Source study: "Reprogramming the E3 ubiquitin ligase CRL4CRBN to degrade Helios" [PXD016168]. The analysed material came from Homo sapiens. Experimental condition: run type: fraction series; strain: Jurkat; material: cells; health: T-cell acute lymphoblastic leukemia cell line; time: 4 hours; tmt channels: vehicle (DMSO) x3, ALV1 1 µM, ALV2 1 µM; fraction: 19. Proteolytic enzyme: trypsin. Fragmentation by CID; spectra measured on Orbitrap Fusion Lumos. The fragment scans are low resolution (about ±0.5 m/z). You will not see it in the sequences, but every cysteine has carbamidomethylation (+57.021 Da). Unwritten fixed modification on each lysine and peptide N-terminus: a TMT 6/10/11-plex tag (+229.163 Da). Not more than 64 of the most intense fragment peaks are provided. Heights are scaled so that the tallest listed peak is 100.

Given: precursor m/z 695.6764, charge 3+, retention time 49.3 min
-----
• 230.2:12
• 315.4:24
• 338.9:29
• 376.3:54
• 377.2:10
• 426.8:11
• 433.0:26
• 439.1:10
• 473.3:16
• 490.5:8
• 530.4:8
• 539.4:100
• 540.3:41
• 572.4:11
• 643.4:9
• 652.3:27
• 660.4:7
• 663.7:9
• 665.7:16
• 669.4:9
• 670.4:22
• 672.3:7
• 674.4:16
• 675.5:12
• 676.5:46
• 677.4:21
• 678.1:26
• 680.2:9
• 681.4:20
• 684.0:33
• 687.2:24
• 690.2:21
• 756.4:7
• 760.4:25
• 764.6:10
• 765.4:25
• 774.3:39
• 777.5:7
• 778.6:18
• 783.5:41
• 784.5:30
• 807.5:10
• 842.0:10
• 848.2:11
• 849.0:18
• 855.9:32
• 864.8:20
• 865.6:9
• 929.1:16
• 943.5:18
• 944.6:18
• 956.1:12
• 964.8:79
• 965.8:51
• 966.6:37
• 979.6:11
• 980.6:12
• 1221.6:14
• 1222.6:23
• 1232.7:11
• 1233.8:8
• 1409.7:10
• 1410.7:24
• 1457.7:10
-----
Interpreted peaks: y3^2 (338.9), y1 (376.3), y1 13C (377.2), y5^2 (433.0), y6^2 (490.5), b3 (530.4), y2 (539.4), y2 13C (540.3), y8^2 or b5-18 (652.3), b5 (670.4), y3 (676.5), y3 13C (677.4), y4-17 (760.4), b12^2 (774.3), y4 (777.5), y11^2 (778.6), b6 (783.5), b7 (943.5), y6 (979.6), b9 (1221.6), b11 (1409.7)
What it could be:
  NADGT(-h2o)ICYDSTHYK (leaning)